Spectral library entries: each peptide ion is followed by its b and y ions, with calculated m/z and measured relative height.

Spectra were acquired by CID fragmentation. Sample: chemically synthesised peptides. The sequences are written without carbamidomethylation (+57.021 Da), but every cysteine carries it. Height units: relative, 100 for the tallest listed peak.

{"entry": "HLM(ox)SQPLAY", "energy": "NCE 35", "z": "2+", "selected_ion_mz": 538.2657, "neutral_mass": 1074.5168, "peaks": {"182.081": [11, "y_1"], "253.118": [9, "y_2"], "355.668": [4, "b_6^2"], "398.186": [6, "b_3"], "412.210": [21, "b_7^2"], "447.729": [100, "b_8^2"], "463.255": [22, "y_4"], "613.276": [25, "b_5"], "823.413": [17, "b_7"], "894.450": [27, "b_8"]}}

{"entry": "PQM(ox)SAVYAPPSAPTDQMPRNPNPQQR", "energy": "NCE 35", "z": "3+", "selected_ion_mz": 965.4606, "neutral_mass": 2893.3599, "peaks": {"373.154": [4, "b_3"], "460.186": [1, "b_4"], "531.223": [3, "b_5"], "553.794": [2, "y_9^2"], "630.292": [7, "b_6"], "683.344": [8, "y_11^2"], "739.385": [2, "y_6"], "793.355": [5, "b_7"], "839.908": [2, "y_14^2"], "853.427": [1, "y_7"], "864.392": [17, "b_8"], "875.426": [2, "y_15^2"], "918.942": [2, "y_16^2"], "1015.995": [100, "y_18^2"], "1051.513": [29, "y_19^2"], "1133.045": [46, "y_20^2"], "1182.579": [21, "y_21^2"], "1184.047": [14, "b_22^2"], "1218.098": [5, "y_22^2"], "1261.614": [8, "y_23^2"], "1335.132": [18, "y_24^2"], "1365.680": [3, "y_11"]}}

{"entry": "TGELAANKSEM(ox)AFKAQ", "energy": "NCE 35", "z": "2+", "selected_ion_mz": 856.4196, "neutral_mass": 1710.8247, "peaks": {"288.119": [5, "b_3"], "346.208": [12, "y_3"], "401.203": [5, "b_4"], "472.240": [5, "b_5"], "493.277": [8, "y_4"], "543.277": [8, "b_6"], "564.314": [5, "y_5"], "574.766": [5, "b_11^2"], "610.285": [8, "b_12^2"], "620.803": [2, "y_11^2"], "656.322": [8, "y_12^2"], "657.320": [5, "b_7"], "683.819": [5, "b_13^2"], "711.349": [22, "y_6"], "712.864": [12, "y_13^2"], "747.867": [12, "b_14^2"], "777.385": [5, "y_14^2"], "783.385": [100, "b_15^2"], "785.415": [10, "b_8"], "840.392": [10, "y_7"], "872.447": [5, "b_9"], "927.424": [18, "y_8"], "1001.490": [10, "b_10"], "1055.519": [8, "y_9"], "1148.525": [8, "b_11"], "1169.562": [10, "y_10"], "1219.562": [10, "b_12"], "1240.599": [12, "y_11"], "1311.636": [8, "y_12"], "1366.631": [25, "b_13"], "1494.726": [5, "b_14"]}}

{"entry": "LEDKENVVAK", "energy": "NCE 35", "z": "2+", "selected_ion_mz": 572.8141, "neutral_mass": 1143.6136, "peaks": {"218.150": [14, "y_2"], "243.134": [10, "b_2"], "317.218": [10, "y_3"], "358.161": [9, "b_3"], "394.237": [14, "y_7^2"], "416.287": [4, "y_4"], "451.751": [100, "y_8^2"], "464.243": [2, "b_8^2"], "486.256": [4, "b_4"], "499.761": [4, "b_9^2"], "516.272": [21, "y_9^2"], "530.330": [16, "y_5"], "615.298": [6, "b_5"], "659.372": [33, "y_6"], "729.341": [4, "b_6"], "787.467": [17, "y_7"], "828.410": [12, "b_7"], "902.494": [43, "y_8"], "927.478": [18, "b_8"], "998.515": [18, "b_9"], "1031.537": [3, "y_9"]}}

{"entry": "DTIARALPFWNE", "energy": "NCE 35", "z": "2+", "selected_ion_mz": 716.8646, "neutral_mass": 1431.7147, "peaks": {"262.103": [4, "y_2"], "448.183": [3, "y_3"], "557.304": [2, "b_5"], "586.317": [5, "b_10^2"], "595.251": [1, "y_4"], "608.827": [2, "y_10^2"], "628.341": [5, "b_6"], "643.338": [13, "b_11^2"], "659.351": [2, "y_11^2"], "692.304": [91, "y_5"], "741.425": [100, "b_7"], "805.388": [4, "y_6"], "838.478": [1, "b_8"], "876.425": [2, "y_7"], "985.547": [7, "b_9"], "1103.563": [1, "y_9"], "1171.626": [12, "b_10"]}}

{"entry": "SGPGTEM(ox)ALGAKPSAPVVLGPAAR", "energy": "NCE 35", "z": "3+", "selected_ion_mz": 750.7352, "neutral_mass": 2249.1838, "peaks": {"414.246": [21, "y_4"], "440.274": [33, "y_9^2"], "471.267": [92, "y_5"], "475.793": [4, "y_10^2"], "567.835": [71, "y_12^2"], "584.352": [46, "y_6"], "631.883": [38, "y_13^2"], "650.814": [8, "b_14^2"], "667.401": [21, "y_14^2"], "676.261": [8, "b_7"], "683.420": [46, "y_7"], "686.332": [21, "b_15^2"], "695.912": [42, "y_15^2"], "782.488": [12, "y_8"], "784.393": [8, "b_17^2"], "787.972": [8, "y_17^2"], "833.927": [12, "b_18^2"], "860.382": [25, "b_9"], "861.490": [54, "y_18^2"], "879.541": [100, "y_9"], "890.469": [42, "b_19^2"], "917.403": [8, "b_10"], "918.980": [21, "b_20^2"], "926.011": [67, "y_19^2"], "950.578": [8, "y_10"], "967.506": [4, "b_21^2"], "976.535": [42, "y_20^2"], "988.440": [33, "b_11"], "1005.046": [25, "y_21^2"], "1037.610": [4, "y_11"], "1038.543": [8, "b_23^2"], "1053.572": [17, "y_22^2"], "1116.535": [29, "b_12"], "1134.663": [50, "y_12"], "1371.657": [17, "b_15"]}}

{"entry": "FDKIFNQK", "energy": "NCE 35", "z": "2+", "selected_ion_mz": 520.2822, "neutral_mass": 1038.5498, "peaks": {"263.103": [7, "b_2"], "275.171": [4, "y_2"], "325.187": [3, "y_5^2"], "389.214": [100, "y_3"], "391.198": [21, "b_3"], "447.229": [33, "b_7^2"], "504.282": [49, "b_4"], "536.283": [83, "y_4"], "649.367": [75, "y_5"], "651.350": [18, "b_5"], "765.393": [5, "b_6"], "777.462": [23, "y_6"], "892.489": [9, "y_7"], "893.452": [17, "b_7"]}}

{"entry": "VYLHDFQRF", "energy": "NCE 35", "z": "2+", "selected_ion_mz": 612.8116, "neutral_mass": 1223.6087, "peaks": {"257.145": [2, "b_4^2"], "263.139": [25, "b_2"], "322.187": [9, "y_2"], "376.223": [4, "b_3"], "388.192": [1, "b_6^2"], "425.204": [95, "y_6^2"], "450.246": [10, "y_3"], "452.222": [2, "b_7^2"], "481.746": [100, "y_7^2"], "513.282": [23, "b_4"], "530.272": [62, "b_8^2"], "563.277": [43, "y_8^2"], "597.314": [39, "y_4"], "628.309": [12, "b_5"], "712.341": [78, "y_5"], "775.377": [5, "b_6"], "849.400": [69, "y_6"], "903.436": [6, "b_7"], "962.484": [32, "y_7"], "1059.537": [4, "b_8"], "1125.548": [1, "y_8"]}}

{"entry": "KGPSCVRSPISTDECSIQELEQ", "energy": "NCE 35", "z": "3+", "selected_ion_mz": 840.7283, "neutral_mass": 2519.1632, "peaks": {"389.203": [3, "y_3"], "393.208": [1, "b_7^2"], "518.246": [3, "y_4"], "541.792": [22, "b_10^2"], "585.308": [4, "b_11^2"], "629.308": [10, "b_6"], "635.832": [5, "b_12^2"], "646.304": [10, "y_5"], "693.346": [12, "b_13^2"], "757.867": [19, "b_14^2"], "759.388": [5, "y_6"], "785.409": [4, "b_7"], "872.441": [4, "b_8"], "881.398": [6, "b_16^2"], "937.940": [83, "b_17^2"], "946.439": [3, "y_16^2"], "969.493": [3, "b_9"], "1001.970": [58, "b_18^2"], "1006.451": [4, "y_8"], "1066.491": [88, "b_19^2"], "1075.988": [3, "y_18^2"], "1082.578": [3, "b_10"], "1123.033": [100, "b_20^2"], "1135.494": [1, "y_9"], "1187.554": [99, "b_21^2"], "1196.541": [5, "y_21^2"], "1438.600": [3, "y_12"]}}

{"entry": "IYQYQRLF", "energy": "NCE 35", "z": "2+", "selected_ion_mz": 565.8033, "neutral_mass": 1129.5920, "peaks": {"166.086": [7, "y_1"], "277.155": [31, "b_2"], "279.170": [4, "y_2"], "405.213": [15, "b_3"], "426.722": [22, "b_6^2"], "427.730": [16, "y_6^2"], "435.271": [32, "y_3"], "483.264": [100, "b_7^2"], "509.261": [15, "y_7^2"], "696.335": [7, "b_5"], "726.393": [35, "y_5"], "852.436": [12, "b_6"], "854.452": [42, "y_6"], "965.520": [22, "b_7"], "1017.515": [3, "y_7"]}}

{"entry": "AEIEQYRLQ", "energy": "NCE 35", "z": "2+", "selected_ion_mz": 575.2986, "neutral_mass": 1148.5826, "peaks": {"201.087": [45, "b_2"], "260.160": [31, "y_2"], "314.171": [43, "b_3"], "354.195": [4, "y_5^2"], "416.262": [69, "y_3"], "443.214": [49, "b_4"], "445.722": [27, "b_7^2"], "475.259": [88, "y_7^2"], "502.264": [86, "b_8^2"], "539.780": [4, "y_8^2"], "579.325": [39, "y_4"], "707.383": [75, "y_5"], "734.336": [47, "b_6"], "836.426": [84, "y_6"], "890.437": [100, "b_7"], "949.510": [49, "y_7"], "1003.521": [80, "b_8"]}}

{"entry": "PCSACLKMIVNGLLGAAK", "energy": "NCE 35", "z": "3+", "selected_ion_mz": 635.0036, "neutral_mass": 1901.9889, "peaks": {"218.150": [3, "y_2"], "230.150": [8, "y_5^2"], "258.091": [14, "b_2"], "289.187": [4, "y_3"], "315.203": [1, "y_7^2"], "345.123": [6, "b_3"], "346.208": [13, "y_4"], "372.224": [2, "y_8^2"], "409.188": [3, "b_7^2"], "416.160": [6, "b_4"], "421.758": [3, "y_9^2"], "459.293": [16, "y_5"], "474.709": [22, "b_8^2"], "478.300": [2, "y_10^2"], "531.251": [21, "b_9^2"], "543.821": [9, "y_11^2"], "572.377": [11, "y_6"], "576.190": [9, "b_5"], "580.785": [6, "b_10^2"], "607.868": [25, "y_12^2"], "629.398": [23, "y_7"], "664.410": [7, "y_13^2"], "666.317": [6, "b_12^2"], "689.275": [37, "b_6"], "722.859": [13, "b_13^2"], "743.441": [66, "y_8"], "744.425": [32, "y_14^2"], "779.944": [13, "y_15^2"], "807.912": [4, "b_15^2"], "817.370": [17, "b_7"], "823.460": [100, "y_16^2"], "842.509": [65, "y_9"], "843.430": [29, "b_16^2"], "878.949": [6, "b_17^2"], "903.475": [66, "y_17^2"], "948.410": [6, "b_8"], "955.594": [29, "y_10"], "1061.494": [3, "b_9"], "1086.634": [22, "y_11"], "1160.562": [1, "b_10"]}}

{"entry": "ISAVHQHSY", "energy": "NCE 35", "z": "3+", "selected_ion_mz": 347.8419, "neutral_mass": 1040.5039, "peaks": {"201.123": [4, "b_2"], "269.113": [3, "y_2"], "336.148": [2, "y_5^2"], "385.683": [1, "y_6^2"], "387.206": [3, "b_7^2"], "421.201": [25, "y_7^2"], "430.722": [2, "b_8^2"], "464.717": [100, "y_8^2"]}}